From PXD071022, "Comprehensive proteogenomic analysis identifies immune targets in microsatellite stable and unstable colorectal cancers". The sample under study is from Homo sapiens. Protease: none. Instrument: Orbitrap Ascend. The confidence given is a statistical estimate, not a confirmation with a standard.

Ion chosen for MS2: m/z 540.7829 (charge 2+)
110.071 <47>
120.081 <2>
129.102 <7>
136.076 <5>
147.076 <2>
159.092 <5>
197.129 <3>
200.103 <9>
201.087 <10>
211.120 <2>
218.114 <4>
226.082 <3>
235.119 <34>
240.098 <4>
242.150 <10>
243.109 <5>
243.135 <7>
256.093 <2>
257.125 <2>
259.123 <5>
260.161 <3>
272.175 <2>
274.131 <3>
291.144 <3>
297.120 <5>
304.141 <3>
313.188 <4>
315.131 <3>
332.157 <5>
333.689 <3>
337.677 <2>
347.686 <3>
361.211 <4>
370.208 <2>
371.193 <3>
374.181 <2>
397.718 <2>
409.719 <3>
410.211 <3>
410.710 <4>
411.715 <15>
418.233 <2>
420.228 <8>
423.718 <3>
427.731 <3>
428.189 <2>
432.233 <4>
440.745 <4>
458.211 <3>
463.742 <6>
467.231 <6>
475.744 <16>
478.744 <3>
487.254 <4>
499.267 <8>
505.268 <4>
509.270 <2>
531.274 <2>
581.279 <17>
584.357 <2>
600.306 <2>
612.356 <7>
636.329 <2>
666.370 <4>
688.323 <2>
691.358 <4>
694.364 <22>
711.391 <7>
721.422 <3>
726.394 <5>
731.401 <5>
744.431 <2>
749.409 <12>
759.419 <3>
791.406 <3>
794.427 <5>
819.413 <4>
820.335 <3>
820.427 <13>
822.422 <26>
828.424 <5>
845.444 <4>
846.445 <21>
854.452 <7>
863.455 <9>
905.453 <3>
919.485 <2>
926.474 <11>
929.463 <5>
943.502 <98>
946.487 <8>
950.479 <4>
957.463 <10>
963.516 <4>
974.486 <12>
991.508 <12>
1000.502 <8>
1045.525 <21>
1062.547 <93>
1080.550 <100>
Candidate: HPSKWINQA, probability 99%
Modifications: none | Elemental formula: C49H73N15O13 | Explained intensity: 39% | Bonds covered: 7 of 8 | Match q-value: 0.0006 | Source protein: Immunoglobulin superfamily member 2 (CD101, Q93033) | Location: 919-927 | Neutral mass: 1079.551 Da | Residues the ladder does not order: K4-W5
Labelled peaks: 943.50 is y8; 110.07 is Imm-H; 235.12 is b2; 846.45 is y7; 974.49 is b8-NH3; 991.51 is b8; 749.41 is b6; 926.47 is y8-NH3; 201.09 is y2-NH3; 200.10 is y2-H2O; 863.46 is b7; 499.27 is internal PSKW; 612.36 is internal PSKWI; 463.74 is y8-NH3²⁺; 332.16 is y3; 159.09 is Imm-W; 731.40 is b6-H2O; 726.39 is internal PSKWIN; 845.44 is b7-H2O; 313.19 is internal PSK; 487.25 is b8-H2O²⁺; 963.52 is a8; 218.11 is y2; 432.23 is b7²⁺; 423.72 is b7-NH3²⁺; 304.14 is b3-H2O; 759.42 is y6; 315.13 is y3-NH3; 636.33 is b5
Looks chimeric with: ARHSEIQQL, 2+, precursor 541.29. Ions: 260.16 is y2; 581.28 is b5; 694.36 is b6; 822.42 is b7; 950.48 is b8